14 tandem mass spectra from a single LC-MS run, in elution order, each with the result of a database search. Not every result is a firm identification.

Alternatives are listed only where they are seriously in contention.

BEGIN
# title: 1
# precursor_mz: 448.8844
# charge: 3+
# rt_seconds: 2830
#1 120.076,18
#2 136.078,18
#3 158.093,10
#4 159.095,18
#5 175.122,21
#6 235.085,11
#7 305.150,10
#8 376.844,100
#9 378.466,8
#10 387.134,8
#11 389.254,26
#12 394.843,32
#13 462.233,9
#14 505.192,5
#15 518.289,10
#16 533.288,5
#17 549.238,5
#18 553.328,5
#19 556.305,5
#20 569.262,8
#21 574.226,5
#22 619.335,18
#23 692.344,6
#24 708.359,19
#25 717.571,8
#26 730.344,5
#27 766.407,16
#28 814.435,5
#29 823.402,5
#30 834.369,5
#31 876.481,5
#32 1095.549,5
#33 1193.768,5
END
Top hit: ASSVSM(ox)FTEITR (90%)
Calculated monoisotopic mass: 1343.6391 Da | Order taken from the database: A1-M6, I10-T11
Peak annotations: 175.122: y1, 389.254: y3, 518.289: y4, 619.335: y5, 766.407: y6, 158.093: y1-NH3

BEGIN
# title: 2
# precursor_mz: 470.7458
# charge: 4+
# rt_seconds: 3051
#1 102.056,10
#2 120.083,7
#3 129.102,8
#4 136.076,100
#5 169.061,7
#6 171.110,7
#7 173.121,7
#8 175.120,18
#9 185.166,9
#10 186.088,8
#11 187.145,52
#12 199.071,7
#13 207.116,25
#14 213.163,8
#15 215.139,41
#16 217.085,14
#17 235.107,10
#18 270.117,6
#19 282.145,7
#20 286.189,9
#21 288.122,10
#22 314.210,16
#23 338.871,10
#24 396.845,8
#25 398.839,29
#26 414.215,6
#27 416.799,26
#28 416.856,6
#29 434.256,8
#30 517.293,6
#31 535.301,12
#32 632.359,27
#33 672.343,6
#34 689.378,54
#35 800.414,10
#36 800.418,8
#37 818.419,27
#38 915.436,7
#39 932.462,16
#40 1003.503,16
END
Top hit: TLVISEAYANEGPTMKR (99%)
Calculated monoisotopic mass: 1878.9509 Da | Order taken from the database: T1-L2, I4-Y8, M15-K16
Peak annotations: 175.120: y1, 434.256: y3, 535.301: y4, 632.359: y5, 689.378: y6, 818.419: y7, 932.462: y8, 1003.503: y9, 215.139: b2, 314.210: b3, 286.189: y2-NH3, 517.293: y4-H2O, 672.343: y6-NH3, 800.414: y7-H2O, 915.436: y8-NH3, 187.145: a2, 186.088: int. AN, 235.107: int. AY, 288.122: int. SEA, 102.056: imm E, 136.076: imm Y

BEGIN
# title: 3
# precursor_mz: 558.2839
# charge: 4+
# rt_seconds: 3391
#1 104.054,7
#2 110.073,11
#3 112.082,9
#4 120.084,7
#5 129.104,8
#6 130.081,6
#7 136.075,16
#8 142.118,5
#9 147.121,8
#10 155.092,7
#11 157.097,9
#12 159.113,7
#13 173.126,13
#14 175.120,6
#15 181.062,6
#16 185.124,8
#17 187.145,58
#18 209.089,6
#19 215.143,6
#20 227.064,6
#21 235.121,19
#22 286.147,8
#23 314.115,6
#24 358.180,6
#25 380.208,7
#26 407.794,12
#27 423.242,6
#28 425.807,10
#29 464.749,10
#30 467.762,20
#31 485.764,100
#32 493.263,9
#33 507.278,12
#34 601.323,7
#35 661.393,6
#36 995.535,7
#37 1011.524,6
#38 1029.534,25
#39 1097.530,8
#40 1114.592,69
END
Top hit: TIEDSIVGM(ox)MPHNKLTAASAK (30%); TIEDSIVGMM(ox)PHNKLTAASAK (25%)
Peak annotations for the leading candidate: 661.393: y7, 215.143: b2, 129.104: y1-H2O, 187.145: a2, 104.054: imm M, 110.073: imm H

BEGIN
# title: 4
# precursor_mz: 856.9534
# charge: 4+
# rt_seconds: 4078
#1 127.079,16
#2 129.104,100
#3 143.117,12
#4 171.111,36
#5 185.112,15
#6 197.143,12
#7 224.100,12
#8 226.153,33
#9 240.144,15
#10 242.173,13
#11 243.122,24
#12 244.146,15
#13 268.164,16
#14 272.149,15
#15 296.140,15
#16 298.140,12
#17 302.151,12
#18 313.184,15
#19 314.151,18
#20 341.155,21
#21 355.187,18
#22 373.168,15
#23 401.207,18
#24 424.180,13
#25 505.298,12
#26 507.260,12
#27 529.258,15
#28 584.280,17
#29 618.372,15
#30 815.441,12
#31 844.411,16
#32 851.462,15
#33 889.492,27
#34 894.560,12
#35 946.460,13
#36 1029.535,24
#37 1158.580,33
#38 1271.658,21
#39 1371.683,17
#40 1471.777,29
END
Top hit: VAEPKPSKLELFNQALSEANNGPTAEAITEKK (60%)
Peak annotations: 505.298: y4, 618.372: y5, 889.492: y8, 171.111: b2, 244.146: y4-H2O++, 143.117: a2
Looks chimeric with: LKSLLEGQLEELNAR/2 at m/z 856.97, with 1029.535: y9, 1158.580: y10, 1271.658: y11, 1471.777: y13

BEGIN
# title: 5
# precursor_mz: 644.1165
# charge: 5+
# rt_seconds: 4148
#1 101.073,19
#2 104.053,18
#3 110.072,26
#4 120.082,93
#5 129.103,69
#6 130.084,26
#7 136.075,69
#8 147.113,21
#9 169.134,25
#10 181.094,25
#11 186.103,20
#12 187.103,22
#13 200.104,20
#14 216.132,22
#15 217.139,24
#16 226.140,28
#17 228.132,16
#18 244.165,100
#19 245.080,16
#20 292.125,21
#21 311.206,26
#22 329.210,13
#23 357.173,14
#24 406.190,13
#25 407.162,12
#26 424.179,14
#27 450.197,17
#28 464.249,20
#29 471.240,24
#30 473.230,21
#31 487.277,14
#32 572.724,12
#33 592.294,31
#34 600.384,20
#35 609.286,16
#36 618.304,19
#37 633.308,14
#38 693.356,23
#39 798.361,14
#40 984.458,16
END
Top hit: SKLMSADEAAQFVNHGDKVGFSGFTGAGYPK (60%)
Peak annotations: 147.113: y1, 244.165: y2, 464.249: y4, 693.356: y7, 216.132: b2, 129.103: y1-H2O, 130.084: y1-NH3, 311.206: b3-H2O, 200.104: int. AQ, 292.125: int. GFS, 104.053: imm M, 110.072: imm H, 120.082: imm F, 136.075: imm Y

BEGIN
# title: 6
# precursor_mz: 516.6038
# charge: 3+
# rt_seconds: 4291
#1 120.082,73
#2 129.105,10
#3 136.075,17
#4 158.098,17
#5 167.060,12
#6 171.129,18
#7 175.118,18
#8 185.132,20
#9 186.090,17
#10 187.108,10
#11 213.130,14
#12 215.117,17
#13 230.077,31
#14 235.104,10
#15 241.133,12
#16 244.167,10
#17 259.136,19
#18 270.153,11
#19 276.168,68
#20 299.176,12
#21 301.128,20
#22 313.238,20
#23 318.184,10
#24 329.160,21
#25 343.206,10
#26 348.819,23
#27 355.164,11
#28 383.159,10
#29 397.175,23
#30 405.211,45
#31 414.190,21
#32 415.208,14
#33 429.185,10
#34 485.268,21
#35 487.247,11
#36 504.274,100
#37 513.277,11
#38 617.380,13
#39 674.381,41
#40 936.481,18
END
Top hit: LANDVVDFGIVETR (99%)
Calculated monoisotopic mass: 1546.7991 Da | Order taken from the database: L1-A2, D7-F8, G9-I10
Peak annotations: 175.118: y1, 276.168: y2, 405.211: y3, 504.274: y4, 674.381: y6, 936.481: y8, 185.132: b2, 299.176: b3, 414.190: b4, 259.136: y2-NH3, 487.247: y4-NH3, 397.175: b4-NH3, 186.090: int. AN, 230.077: int. ND, 318.184: int. FGI, 120.082: imm F

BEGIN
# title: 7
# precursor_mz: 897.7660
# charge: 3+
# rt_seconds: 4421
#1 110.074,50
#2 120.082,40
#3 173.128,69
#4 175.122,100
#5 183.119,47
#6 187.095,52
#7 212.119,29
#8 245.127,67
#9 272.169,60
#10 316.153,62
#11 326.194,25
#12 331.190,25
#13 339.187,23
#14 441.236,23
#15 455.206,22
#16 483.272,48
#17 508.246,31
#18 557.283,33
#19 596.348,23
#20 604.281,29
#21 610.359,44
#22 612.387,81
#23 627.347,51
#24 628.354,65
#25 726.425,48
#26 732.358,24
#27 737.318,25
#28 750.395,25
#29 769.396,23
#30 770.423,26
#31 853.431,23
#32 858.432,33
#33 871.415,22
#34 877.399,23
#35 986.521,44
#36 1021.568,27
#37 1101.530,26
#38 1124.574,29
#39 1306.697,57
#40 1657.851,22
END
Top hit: SLDAGSDKPVPFASM(ox)ADEMNPALGVR (90%)
Calculated monoisotopic mass: 2690.2680 Da | Order taken from the database: S1-D3, A4-P9, V10-A16, E18-M19, P21-V25
Peak annotations: 175.122: y1, 612.387: y6, 726.425: y7, 986.521: y9, 1101.530: y10, 316.153: b3, 871.415: b9, 173.128: a2, 120.082: imm F

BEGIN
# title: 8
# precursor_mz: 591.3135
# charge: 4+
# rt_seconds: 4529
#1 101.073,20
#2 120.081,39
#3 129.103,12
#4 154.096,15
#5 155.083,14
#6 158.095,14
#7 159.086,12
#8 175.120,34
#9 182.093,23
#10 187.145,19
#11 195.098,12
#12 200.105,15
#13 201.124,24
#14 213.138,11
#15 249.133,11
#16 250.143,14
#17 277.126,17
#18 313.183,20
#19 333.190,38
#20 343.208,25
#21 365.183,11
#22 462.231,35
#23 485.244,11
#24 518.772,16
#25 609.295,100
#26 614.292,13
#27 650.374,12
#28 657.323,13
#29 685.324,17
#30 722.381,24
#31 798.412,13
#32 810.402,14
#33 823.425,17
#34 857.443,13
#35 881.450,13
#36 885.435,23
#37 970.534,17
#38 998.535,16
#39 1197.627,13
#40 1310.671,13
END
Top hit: QAISLAVNRDEITQTIFEGTR (90%)
Calculated monoisotopic mass: 2361.2288 Da | Order taken from the database: Q1-A2, S4-E11, I12-Q14, G19-T20
Peak annotations: 175.120: y1, 333.190: y3, 462.231: y4, 609.295: y5, 722.381: y6, 823.425: y7, 200.105: b2, 313.183: b3, 1197.627: b11, 158.095: y1-NH3, 881.450: y15-NH3++, 182.093: b2-H2O, 101.073: a1, 201.124: int. IS, 485.244: int. VNRD, 120.081: imm F

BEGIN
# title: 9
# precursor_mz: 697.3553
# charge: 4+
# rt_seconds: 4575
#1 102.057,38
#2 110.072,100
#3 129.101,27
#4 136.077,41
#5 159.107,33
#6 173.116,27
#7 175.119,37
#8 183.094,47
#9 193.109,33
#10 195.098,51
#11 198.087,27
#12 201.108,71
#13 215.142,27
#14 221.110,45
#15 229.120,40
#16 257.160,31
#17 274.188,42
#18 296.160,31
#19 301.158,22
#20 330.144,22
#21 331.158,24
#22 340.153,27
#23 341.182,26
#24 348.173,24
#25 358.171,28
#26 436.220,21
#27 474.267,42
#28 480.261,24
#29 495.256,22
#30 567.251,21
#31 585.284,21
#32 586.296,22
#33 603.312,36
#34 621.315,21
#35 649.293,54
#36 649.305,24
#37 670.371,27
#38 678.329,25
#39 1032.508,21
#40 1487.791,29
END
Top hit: HM(ox)HVQIIDDVAGHTLAAASSIEAEVR (60%)
Peak annotations: 175.119: y1, 274.188: y2, 474.267: y4, 603.312: y5, 649.293: b5, 257.160: y2-NH3, 102.057: imm E, 110.072: imm H

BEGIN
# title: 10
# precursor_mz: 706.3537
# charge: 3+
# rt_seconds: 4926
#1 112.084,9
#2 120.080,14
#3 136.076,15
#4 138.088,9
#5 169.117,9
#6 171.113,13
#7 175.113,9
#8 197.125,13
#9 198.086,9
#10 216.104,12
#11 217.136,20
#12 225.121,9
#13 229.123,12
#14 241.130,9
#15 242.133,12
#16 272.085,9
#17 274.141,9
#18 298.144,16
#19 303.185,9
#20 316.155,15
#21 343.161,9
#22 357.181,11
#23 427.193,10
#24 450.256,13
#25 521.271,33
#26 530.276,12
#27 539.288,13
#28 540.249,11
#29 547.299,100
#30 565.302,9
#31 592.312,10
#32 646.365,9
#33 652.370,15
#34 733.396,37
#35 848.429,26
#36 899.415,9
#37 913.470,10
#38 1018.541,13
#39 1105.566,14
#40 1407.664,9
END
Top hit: (pyro)-QLVNTASDSLSGLDSVPFAGR (90%)
Calculated monoisotopic mass: 2116.0437 Da | Order taken from the database: Q1-L2, V3-T5, A6-S9, G12-L13, P17-R21
Peak annotations: 547.299: y5, 646.365: y6, 733.396: y7, 848.429: y8, 1018.541: y10, 1105.566: y11, 225.121: b2, 539.288: b5, 899.415: b9, 530.276: y5-NH3, 521.271: b5-H2O, 592.312: b6-H2O, 197.125: a2, 171.113: int. GL, 120.080: imm F

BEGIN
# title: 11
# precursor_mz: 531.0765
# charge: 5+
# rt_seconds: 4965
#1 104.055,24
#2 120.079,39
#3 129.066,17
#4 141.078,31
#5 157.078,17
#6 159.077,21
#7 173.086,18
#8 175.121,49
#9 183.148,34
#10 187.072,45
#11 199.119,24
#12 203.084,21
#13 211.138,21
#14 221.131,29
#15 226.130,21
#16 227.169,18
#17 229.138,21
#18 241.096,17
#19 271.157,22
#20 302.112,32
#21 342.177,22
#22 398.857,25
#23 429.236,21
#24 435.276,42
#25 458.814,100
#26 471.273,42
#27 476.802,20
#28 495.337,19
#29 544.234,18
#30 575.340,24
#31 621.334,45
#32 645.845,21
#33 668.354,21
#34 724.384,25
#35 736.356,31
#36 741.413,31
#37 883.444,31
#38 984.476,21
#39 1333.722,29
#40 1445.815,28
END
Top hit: SDLIDMLVGEDLPQLRDNRPQAR (60%)
Peak annotations: 175.121: y1, 471.273: y4, 741.413: y6, 429.236: b4, 724.384: y6-NH3, 1333.722: y11-NH3, 1445.815: y12-H2O, 104.055: imm M

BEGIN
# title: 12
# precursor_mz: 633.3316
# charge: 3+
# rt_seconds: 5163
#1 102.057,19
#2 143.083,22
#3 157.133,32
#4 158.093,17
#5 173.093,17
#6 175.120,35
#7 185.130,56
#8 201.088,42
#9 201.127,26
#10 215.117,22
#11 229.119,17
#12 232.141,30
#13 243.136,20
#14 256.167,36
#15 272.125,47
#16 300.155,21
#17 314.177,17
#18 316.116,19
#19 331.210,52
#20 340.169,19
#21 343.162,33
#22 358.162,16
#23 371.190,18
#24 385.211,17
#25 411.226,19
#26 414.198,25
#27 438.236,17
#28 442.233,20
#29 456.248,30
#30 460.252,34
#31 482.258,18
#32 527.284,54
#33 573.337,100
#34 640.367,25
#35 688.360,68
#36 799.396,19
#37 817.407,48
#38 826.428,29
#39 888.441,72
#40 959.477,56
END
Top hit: LAAAEAIADIAAEDLEVGR (99%)
Calculated monoisotopic mass: 1896.9793 Da | Order taken from the database: L1-A2, A4-E5, A8-D9
Peak annotations: 175.120: y1, 232.141: y2, 331.210: y3, 460.252: y4, 573.337: y5, 688.360: y6, 817.407: y7, 888.441: y8, 959.477: y9, 185.130: b2, 256.167: b3, 456.248: b5, 527.284: b6, 640.367: b7, 826.428: b9, 158.093: y1-NH3, 215.117: y2-NH3, 799.396: y7-H2O, 438.236: b5-H2O, 157.133: a2, 143.083: int. AA, 173.093: int. AE-CO, 201.088: int. AE, 229.119: int. DI, 243.136: int. LE, 272.125: int. AAE, 300.155: int. IAD, 316.116: int. AED, 343.162: int. AAAE, 358.162: int. EDL, 371.190: int. AIAD, 385.211: int. AEAI, 102.057: imm E

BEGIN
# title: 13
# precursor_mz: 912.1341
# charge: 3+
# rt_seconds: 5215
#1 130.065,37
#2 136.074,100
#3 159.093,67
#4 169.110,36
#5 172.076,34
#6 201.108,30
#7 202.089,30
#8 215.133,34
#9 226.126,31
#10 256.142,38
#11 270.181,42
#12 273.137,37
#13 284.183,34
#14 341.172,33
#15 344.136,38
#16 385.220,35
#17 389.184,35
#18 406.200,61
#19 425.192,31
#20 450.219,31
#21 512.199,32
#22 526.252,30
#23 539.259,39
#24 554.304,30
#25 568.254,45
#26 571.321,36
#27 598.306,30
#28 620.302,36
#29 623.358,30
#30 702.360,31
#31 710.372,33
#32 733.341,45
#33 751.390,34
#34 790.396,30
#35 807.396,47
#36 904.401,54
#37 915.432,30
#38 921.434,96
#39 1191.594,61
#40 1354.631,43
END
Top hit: VGLIATNGLIEADIYGNVNSTNVSGSR (60%)
Peak annotations: 406.200: y4, 807.396: y8, 921.434: y9, 1354.631: y13, 270.181: b3, 389.184: y4-NH3, 702.360: y7-H2O, 904.401: y9-NH3, 136.074: imm Y

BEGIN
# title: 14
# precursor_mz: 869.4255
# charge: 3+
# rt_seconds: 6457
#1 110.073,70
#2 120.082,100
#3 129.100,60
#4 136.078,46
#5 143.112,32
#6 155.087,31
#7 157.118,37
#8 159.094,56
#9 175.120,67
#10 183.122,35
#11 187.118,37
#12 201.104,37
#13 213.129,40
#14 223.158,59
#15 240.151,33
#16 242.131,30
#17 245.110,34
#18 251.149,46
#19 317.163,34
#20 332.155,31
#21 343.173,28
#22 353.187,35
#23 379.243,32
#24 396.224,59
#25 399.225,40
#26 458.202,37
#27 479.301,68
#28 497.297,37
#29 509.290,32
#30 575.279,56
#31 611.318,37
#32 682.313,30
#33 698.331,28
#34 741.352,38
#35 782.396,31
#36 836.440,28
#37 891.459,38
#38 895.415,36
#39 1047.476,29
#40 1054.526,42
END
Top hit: HIGTDWSVAIDDKNYTSQEISAR (60%)
Peak annotations: 175.120: y1, 891.459: y8, 1054.526: y9, 251.149: b2, 223.158: a2, 399.225: int. VAID, 110.073: imm H, 136.078: imm Y, 159.094: imm W

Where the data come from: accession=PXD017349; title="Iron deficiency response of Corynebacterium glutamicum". Taxon: Corynebacterium glutamicum ATCC 13032. The study examines how the soil bacterium Corynebacterium glutamicum adjusts its proteome to iron limitation during growth in glucose minimal medium. Wild-type cells were grown with regular (36 µM) or low (1 µM) iron in biological triplicates, with technical replicates, and harvested in late exponential phase. They were analysed by shotgun nanoLC-MS/MS and SWATH-MS quantification. Cells disrupted by bead beating; soluble proteins digested in solution with trypsin; ultrafiltered through a 10 kDa filter; nanoLC-MS/MS shotgun (DDA) and SWATH-MS on a TripleTOF 6600. Sample details: strain: ATCC 13032; genotype: wild type; material: cells; medium: glucose minimal medium; time: late exponential phase; treatment: regular iron; dose: 36 µM iron. The digestion used trypsin. The mass spectrometer used for acquisition was TripleTOF 6600.